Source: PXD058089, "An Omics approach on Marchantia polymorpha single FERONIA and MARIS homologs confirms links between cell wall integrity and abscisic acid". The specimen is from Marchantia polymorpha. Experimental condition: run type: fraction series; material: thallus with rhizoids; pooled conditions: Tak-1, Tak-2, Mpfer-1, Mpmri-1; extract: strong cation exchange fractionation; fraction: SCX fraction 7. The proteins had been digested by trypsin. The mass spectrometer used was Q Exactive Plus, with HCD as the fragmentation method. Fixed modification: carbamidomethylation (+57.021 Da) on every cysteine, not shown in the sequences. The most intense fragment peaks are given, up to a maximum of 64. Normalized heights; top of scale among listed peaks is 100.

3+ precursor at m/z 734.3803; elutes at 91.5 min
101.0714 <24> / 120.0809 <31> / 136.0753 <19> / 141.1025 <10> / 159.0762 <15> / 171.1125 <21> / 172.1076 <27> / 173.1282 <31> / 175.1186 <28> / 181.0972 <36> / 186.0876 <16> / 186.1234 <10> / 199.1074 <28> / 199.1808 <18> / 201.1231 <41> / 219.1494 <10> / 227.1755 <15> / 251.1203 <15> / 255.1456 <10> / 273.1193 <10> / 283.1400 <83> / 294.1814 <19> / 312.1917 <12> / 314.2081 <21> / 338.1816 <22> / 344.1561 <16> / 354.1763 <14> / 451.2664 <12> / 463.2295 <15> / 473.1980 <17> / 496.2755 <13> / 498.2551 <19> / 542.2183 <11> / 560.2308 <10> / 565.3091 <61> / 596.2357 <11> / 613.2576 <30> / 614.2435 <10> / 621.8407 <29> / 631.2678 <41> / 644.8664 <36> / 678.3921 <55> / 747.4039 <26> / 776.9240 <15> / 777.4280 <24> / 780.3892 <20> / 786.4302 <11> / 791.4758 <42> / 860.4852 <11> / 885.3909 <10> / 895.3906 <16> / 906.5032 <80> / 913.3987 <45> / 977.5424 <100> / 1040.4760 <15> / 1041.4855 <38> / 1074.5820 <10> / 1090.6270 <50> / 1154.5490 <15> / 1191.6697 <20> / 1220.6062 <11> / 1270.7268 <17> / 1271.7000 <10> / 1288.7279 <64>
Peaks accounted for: 175.12 (y(1)), 338.18 (y(2)), 451.27 (y(3)), 565.31 (y(4)), 678.39 (y(5)), 791.48 (y(6)), 906.50 (y(7)), 977.54 (y(8)), 1090.63 (y(9)), 1191.67 (y(10)), 1288.73 (y(11)), 644.87 (y(11)^2), 159.08 (b(2)), 344.16 (b(4)), 473.20 (b(5)), 560.23 (b(6)), 631.27 (b(7)), 913.40 (b(10)), 1271.70 (y(11)-NH3), 776.92 (y(14)-H2O^2), 542.22 (b(6)-H2O), 613.26 (b(7)-H2O), 614.24 (b(7)-NH3), 895.39 (b(10)-H2O), 171.11 (int PT-CO), 181.10 (int PT-H2O), 186.09 (int GQ), 199.11 (int PT), 199.18 (int LI-CO), 227.18 (int LI), 273.12 (int SGQ), 283.14 (int PGQ), 294.18 (int PTL-H2O), 312.19 (int PTL), 354.18 (int APGQ), 498.26 (int PTLAD), 101.07 (immonium Q), 136.08 (immonium Y), 777.43 (y(14)-H2O^2 isotope)
Suggested sequence: ASGQESAPGQPTLADLINIYR
Confidence in the match: almost certain
Runners-up: n/a
Modified residues: none; Calculated mass: 2200.1124 Da; Mass error: +3.0 ppm; Explained intensity: 72%; Backbone bonds with an ion: 16 of 20; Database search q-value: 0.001; Precursor neutral mass: 2200.119 Da; Specificity: one end was not made by the enzyme; Order not shown by the fragments: A1-S2, G3-Q4, P8-Q10